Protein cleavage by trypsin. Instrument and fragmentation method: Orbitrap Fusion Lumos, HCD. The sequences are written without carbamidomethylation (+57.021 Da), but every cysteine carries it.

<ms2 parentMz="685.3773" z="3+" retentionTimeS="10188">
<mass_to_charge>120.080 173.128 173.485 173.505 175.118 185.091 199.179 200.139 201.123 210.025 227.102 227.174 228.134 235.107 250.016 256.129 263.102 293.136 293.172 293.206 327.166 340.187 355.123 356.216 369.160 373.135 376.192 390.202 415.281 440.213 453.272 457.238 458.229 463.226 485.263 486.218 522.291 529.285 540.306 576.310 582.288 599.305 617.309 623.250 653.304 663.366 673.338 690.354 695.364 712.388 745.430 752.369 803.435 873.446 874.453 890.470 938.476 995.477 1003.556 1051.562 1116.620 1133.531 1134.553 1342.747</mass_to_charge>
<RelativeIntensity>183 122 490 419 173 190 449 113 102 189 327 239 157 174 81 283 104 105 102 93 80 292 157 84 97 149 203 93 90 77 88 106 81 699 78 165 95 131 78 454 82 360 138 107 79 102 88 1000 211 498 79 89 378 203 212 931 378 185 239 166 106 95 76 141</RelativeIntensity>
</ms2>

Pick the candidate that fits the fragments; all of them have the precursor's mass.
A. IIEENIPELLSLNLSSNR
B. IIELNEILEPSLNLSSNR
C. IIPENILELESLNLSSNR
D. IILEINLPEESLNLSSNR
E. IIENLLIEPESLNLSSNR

Answer: A
Matched fragment ions of the b and y series: 17 for A, 11 for B, 9 for C, 8 for D and 9 for E.

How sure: firm
Peak identities: 173.128 [int. LS-CO], 175.118 [y(1)], 199.179 [a(2)], 200.139 [int. NI-CO], 201.123 [int. LS], 227.102 [int. PE], 227.174 [b(2)], 228.134 [int. NI], 340.187 [int. IPE], 355.123 [int. EEN-H2O], 356.216 [b(3)], 373.135 [int. EEN], 376.192 [y(3)], 453.272 [int. IPEL], 463.226 [y(4)], 485.263 [b(4)], 486.218 [int. IEEN], 540.306 [int. PELLS], 576.310 [y(5)], 582.288 [b(5)-NH3], 599.305 [b(5)], 663.366 [y(12)-NH3 2+], 673.338 [y(6)-NH3], 690.354 [y(6)], 695.364 [b(6)-NH3], 712.388 [b(6)], 803.435 [y(7)], 873.446 [y(8)-NH3], 874.453 [y(8)-NH3 isotope], 890.470 [y(8)], 938.476 [b(8)], 1003.556 [y(9)], 1051.562 [b(9)], 1116.620 [y(10)], 1342.747 [y(12)]